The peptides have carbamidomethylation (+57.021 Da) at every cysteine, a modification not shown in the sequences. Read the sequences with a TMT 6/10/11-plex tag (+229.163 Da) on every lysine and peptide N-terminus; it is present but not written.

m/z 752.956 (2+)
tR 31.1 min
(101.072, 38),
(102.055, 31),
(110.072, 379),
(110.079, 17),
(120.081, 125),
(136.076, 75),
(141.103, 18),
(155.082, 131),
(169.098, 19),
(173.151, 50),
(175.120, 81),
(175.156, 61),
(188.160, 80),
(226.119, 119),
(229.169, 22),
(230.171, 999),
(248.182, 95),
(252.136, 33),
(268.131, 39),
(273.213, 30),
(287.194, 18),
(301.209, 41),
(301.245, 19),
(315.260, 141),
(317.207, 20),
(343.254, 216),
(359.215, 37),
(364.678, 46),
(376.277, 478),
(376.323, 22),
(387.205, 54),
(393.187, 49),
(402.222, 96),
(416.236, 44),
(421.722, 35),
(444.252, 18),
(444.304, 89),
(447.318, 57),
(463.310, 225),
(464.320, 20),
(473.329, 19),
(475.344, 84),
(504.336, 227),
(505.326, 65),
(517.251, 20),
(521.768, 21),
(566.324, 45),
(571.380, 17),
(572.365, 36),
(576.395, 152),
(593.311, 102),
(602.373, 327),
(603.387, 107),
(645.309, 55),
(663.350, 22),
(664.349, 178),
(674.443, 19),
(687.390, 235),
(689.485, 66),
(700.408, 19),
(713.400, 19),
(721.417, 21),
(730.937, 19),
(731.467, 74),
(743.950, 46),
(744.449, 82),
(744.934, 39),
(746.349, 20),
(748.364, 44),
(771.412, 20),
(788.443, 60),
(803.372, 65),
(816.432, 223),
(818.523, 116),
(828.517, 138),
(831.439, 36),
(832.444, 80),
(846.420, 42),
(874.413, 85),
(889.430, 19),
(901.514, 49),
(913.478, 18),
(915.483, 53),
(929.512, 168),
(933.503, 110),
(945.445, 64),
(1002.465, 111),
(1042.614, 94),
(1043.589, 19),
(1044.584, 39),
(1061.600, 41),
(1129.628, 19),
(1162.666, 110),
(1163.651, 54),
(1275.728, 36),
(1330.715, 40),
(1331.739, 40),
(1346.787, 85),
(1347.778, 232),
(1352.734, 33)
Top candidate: LTQDEIISK
How sure: 99%
Formula: C61[13C]8H119N13[15N]2O21; Explained intensity: 43%; Cleavages seen: 8 of 8; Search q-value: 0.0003; Taxon: Homo sapiens
Ion assignments:
m/z 101.07: Q immonium
m/z 102.06: E immonium
m/z 230.17: cleaved tag
m/z 315.26: a1+
m/z 343.25: b1+
m/z 376.28: y1+
m/z 444.30: b2+
m/z 463.31: y2+
m/z 572.37: b3+
m/z 576.40: y3+
m/z 687.39: b4+
m/z 689.49: y4+
m/z 743.95: prec-H2O++
m/z 744.45: prec-NH3++
m/z 788.44: a5+
m/z 816.43: b5+
m/z 818.52: y5+
m/z 929.51: b6+
m/z 1042.61: b7+
m/z 1043.59: y7-H2O+
m/z 1044.58: y7-NH3+
m/z 1061.60: y7+
m/z 1129.63: b8+
m/z 1162.67: y8+

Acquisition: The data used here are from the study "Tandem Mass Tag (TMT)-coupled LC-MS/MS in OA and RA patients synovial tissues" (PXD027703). The analysed material came from Homo sapiens. The sample: run type: fraction series; material: synovial tissue; mixed groups: rheumatoid arthritis pools and osteoarthritis pools; extract: high pH reversed-phase peptide fraction. Proteins were cut into peptides with trypsin. How were the spectra acquired? On Q Exactive, using HCD.